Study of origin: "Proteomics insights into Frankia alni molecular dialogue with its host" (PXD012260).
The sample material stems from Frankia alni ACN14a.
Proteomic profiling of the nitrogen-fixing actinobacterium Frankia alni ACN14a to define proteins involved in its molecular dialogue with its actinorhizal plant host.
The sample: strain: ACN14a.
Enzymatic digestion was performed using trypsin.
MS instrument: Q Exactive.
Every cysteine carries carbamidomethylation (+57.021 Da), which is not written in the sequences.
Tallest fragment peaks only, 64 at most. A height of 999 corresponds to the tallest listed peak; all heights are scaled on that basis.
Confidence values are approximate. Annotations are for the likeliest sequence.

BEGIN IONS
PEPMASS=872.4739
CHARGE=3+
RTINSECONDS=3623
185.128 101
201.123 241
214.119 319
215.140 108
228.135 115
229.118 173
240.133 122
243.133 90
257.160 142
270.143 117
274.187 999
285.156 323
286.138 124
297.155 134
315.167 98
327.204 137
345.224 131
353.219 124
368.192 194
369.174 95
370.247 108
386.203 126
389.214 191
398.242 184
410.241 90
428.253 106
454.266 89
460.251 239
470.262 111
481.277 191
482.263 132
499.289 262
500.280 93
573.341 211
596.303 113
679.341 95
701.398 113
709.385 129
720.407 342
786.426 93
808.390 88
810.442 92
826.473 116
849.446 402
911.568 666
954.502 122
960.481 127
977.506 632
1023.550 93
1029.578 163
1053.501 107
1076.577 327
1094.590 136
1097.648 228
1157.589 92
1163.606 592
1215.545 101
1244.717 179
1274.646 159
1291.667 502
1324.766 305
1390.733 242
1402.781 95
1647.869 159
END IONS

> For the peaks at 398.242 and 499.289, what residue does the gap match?
Gap of 101.047 observed, consistent with residue mass 101.048 for threonine (T).

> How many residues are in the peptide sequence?
26 residues.

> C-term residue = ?
R (arginine).

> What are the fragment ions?
- int(AL), 185.128
- int(SL), 201.123
- b3, 214.119
- int(LT), 215.140
- int(VQ), 228.135
- y2-NH3, 257.160
- y2, 274.187
- b4, 285.156
- int(PTS), 286.138
- int(VQS-H2O), 297.155
- int(VQS), 315.167
- int(AAAL), 327.204
- a5, 370.247
- y3, 389.214
- b5, 398.242
- int(SLVQ), 428.253
- y4, 460.251
- int(PTSLA), 470.262
- b6-H2O, 481.277
- b6, 499.289
- y5, 573.341
- y6, 720.407
- y7, 849.446
- y8-NH3, 960.481
- y8, 977.506
- y9, 1076.577
- b13-H2O, 1094.590
- y10, 1163.606
- y11-NH3, 1274.646
- y11, 1291.667
- y12, 1390.733
- y15, 1647.869

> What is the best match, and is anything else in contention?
{"AAAALTPTSLAGSLVQSVQEFLADVR": "99%"}

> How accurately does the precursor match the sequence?
The m/z should be 872.4728 in theory, so the error is +1.2 ppm.